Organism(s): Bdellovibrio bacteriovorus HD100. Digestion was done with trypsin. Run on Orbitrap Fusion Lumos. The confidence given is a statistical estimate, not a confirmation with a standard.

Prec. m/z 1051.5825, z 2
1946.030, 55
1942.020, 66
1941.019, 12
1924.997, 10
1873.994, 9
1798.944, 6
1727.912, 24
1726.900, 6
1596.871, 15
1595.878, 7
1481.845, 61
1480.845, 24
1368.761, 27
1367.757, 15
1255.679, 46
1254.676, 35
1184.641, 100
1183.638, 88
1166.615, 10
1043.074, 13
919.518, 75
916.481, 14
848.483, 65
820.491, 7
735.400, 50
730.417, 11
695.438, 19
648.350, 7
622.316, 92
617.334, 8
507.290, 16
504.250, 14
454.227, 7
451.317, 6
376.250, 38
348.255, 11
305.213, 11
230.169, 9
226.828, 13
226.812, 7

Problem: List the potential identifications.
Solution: (+304.21)-AMDLLAPGIGEIIGGSQR
Estimated probability: 0.99

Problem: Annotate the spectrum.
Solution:
y12+ iso1 1184.641
b3+ 622.316
y12+ 1183.638
b6+ 919.518
b5+ 848.483
b4+ 735.400
y13+ iso1 1255.679
b1+ 376.250
y13+ 1254.676
y15+ 1480.845
b2+ 507.290
y14+ 1367.757
y9+ 916.481
y5+ 504.250
precursor-NH3++ 1043.074
y7+ 730.417
intact tag 305.213
a1+ 348.255
y12-NH3+ 1166.615
y6+ 617.334
a5+ 820.491
y16+ 1595.878
int(PGIGE) 454.227
y17+ 1726.900